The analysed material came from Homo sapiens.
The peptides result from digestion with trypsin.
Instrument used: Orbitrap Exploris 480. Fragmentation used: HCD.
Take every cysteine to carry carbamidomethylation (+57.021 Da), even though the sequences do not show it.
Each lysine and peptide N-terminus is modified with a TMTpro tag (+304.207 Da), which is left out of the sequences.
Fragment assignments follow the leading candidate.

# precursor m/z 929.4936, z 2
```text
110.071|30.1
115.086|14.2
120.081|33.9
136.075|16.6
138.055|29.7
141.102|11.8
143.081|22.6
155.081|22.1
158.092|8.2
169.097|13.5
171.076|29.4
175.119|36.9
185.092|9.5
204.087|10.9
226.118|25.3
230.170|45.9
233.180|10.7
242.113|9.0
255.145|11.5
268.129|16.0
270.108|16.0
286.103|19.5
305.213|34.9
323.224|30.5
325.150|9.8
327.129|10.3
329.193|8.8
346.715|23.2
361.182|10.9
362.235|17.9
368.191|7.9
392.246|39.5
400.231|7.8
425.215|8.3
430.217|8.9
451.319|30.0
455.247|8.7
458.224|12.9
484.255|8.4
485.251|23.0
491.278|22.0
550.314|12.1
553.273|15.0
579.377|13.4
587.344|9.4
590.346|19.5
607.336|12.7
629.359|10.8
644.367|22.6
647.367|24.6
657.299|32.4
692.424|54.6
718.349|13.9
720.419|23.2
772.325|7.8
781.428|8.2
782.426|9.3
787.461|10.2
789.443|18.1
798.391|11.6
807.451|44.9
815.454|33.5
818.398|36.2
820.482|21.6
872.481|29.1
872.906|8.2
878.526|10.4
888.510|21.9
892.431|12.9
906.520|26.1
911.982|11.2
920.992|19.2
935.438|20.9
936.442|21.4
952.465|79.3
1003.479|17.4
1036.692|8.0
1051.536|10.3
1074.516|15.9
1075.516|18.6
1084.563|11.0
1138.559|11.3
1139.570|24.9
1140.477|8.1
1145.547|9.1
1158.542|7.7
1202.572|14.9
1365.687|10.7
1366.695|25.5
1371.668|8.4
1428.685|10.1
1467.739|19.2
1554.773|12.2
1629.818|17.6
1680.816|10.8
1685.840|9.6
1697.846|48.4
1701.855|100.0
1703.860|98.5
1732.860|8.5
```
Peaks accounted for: 175.119 = y1 +R, 329.193 = y3 +GP, 798.391 = y8, 952.465 = y10 +PG, 1051.536 = y11 +V, 1138.559 = y12 +S, 1365.687 = y15 +GGI, 392.246 = b1 +S, 550.314 = b3 +TG, 607.336 = b4 +G, 720.419 = b5 +I, 807.451 = b6 +S, 906.520 = b7 +V, 158.092 = y1-NH3, 255.145 = y2-NH3, 553.273 = y6-NH3, 935.438 = y10-NH3, 789.443 = b6-H2O, 888.510 = b7-H2O, 692.424 = a5, 878.526 = a7, 242.113 = internal GPS, 305.213 = cleaved tag, 936.442 = y10-NH3 iso1
Best candidate: STGGISVPGPMGPSGPR
Certainty: confident
Modifications: only the fixed ones | Precursor error: -0.7 ppm | Bond coverage: 10 of 16 | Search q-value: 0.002 | Source protein: Collagen alpha-1(I) chain (COL1A1, P02452) | Species: Homo sapiens